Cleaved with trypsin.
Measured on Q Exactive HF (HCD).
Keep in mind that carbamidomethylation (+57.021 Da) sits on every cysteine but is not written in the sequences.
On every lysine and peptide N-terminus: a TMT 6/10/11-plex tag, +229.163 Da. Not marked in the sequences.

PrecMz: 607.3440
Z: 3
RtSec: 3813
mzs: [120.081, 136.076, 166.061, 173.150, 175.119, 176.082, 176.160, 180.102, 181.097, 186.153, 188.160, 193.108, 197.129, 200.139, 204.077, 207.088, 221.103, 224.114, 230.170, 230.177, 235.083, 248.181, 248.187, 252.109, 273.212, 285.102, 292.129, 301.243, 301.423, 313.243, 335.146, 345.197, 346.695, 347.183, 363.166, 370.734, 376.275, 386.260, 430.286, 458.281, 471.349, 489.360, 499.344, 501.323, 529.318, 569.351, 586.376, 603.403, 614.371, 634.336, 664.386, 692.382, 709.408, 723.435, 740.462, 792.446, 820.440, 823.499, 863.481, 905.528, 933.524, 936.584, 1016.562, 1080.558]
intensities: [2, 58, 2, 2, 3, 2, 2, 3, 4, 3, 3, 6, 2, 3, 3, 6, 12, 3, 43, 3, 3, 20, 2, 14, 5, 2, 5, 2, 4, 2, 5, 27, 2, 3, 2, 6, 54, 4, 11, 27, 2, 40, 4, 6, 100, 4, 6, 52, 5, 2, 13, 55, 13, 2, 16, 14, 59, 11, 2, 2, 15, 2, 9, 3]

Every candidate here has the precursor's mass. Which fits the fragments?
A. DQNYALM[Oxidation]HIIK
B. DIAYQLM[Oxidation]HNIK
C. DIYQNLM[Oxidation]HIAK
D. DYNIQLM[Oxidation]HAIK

B = DIAYQLM[Oxidation]HNIK.

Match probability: 0.99
Ion assignments: Y immonium at 136.076, internal-HN-CO at 224.114, cleaved tag at 230.170, internal-HN at 252.109, internal-M[Oxidation]H at 285.102, internal-YQ at 292.129, b1 at 345.197, internal-AYQ at 363.166, y4²⁺ at 370.734, y1 at 376.275, a2 at 430.286, b2 at 458.281, y2-H2O at 471.349, y2 at 489.360, a3 at 501.323, b3 at 529.318, y3-NH3 at 586.376, y3 at 603.403, a4 at 664.386, b4 at 692.382, y4-NH3 at 723.435, y4 at 740.462, a5 at 792.446, b5 at 820.440, y5-CH4SO at 823.499, a6 at 905.528, b6 at 933.524, y6-CH4SO at 936.584, b7-CH4SO at 1016.562, b7 at 1080.558